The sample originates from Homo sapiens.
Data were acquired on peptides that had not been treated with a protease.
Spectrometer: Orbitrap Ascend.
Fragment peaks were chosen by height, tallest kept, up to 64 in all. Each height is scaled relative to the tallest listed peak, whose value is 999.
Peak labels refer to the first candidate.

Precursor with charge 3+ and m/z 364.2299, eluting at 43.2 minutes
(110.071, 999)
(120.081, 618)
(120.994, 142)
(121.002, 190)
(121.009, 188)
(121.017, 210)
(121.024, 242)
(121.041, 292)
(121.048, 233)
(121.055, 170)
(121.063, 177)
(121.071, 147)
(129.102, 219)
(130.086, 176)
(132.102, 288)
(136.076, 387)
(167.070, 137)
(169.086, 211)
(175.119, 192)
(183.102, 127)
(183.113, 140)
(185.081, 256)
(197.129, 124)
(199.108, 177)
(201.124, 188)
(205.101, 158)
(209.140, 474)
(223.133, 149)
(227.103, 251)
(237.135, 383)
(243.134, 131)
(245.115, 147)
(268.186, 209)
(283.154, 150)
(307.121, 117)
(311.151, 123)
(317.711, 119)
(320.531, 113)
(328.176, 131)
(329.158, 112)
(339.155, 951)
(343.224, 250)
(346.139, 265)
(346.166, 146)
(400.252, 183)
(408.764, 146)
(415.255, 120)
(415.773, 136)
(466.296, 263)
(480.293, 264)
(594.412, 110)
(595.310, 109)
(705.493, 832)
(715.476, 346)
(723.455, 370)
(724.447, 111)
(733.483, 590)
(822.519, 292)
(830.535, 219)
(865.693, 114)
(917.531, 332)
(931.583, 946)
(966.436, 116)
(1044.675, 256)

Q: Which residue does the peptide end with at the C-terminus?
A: Leucine or isoleucine, symbol L/I.

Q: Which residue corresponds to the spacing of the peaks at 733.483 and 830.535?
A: Here the gap is 97.052, a match for proline (P) with its residue mass of 97.053.

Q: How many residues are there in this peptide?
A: The peptide has 9 residues.

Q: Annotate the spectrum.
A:
y1 +L	132.102
b2 +HV	237.135
b5++ +IRK	317.711
b6 +V	733.483
b7 +P	830.535
b7++	415.773
b8++ +E	480.293
y2-H2O	243.134
y6-H2O	723.455
b6-H2O	715.476
a2	209.140
a6	705.493
imm. H	110.071

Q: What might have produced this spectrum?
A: HVIRKVPEL (0.99)

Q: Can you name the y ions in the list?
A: y1.

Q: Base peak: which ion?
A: Identity of m/z 110.071: imm. H - the immonium ion of histidine.

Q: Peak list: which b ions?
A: b2, b5, b6, b7 and b8.